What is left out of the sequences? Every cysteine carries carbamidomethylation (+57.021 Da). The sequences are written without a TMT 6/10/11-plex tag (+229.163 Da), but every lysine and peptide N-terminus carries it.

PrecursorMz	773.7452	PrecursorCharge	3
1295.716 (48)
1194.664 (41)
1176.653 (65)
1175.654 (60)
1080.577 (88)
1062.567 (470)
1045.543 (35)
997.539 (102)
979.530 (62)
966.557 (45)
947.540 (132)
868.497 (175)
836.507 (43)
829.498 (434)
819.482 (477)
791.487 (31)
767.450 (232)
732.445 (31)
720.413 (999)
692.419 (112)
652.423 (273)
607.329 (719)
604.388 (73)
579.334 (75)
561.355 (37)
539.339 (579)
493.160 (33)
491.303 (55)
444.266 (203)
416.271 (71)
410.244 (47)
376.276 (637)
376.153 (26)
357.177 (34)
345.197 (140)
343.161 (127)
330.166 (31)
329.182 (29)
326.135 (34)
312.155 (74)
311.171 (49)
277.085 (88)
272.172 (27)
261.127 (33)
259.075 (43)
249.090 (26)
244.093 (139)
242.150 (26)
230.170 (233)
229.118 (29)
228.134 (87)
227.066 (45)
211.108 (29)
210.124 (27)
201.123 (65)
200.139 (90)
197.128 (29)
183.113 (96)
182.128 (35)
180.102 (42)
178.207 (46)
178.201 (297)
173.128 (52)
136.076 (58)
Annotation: immonium Y 136.076, internal VQ-28 200.139, internal DL-28 201.123, internal VQ 228.134, internal DL 229.118, cleaved tag 230.170, internal QD 244.093, internal M(ox)E-28 249.090, internal M(ox)E-18 259.075, internal LM(ox) 261.127, internal M(ox)E 277.085, internal TDL-18 312.155, internal TDL 330.166, internal VQD 343.161, b1 345.197, internal QDL 357.177, internal DLM(ox) 376.153, y1 376.276, a2 416.271, b2 444.266, internal M(ox)ETD 493.160, y2 539.339, a3 579.334, b3 607.329, y3 652.423, a4 692.419, b4 720.413, y4 767.450, a5 791.487, b5 819.482, y5 868.497, b6 947.540, y6-18 979.530, y6 997.539, b7-17 1045.543, b7 1062.567, y7-64 1080.577, b8 1175.654, b8 M+1 1176.653
Best candidate: DVYIVQDLM(ox)ETDLYK (99%)
Mods: oxidation on M9; Precursor mass error: +0.7 ppm; Intensity explained: 80%; Cleavages seen: 14 of 14; Measured neutral mass: 2318.214 Da

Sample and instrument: Organism: Mus musculus. Conditions of this sample: run type: fraction series; material: liver; genotype: Hlcs floxed; time: 24 h fasted; tmt mix: eGFP-injected control and iCre-injected Hlcs liver knockout; fraction: 13. Enzyme used for proteolysis: trypsin. Which instrument and fragmentation? Orbitrap Fusion Lumos and HCD.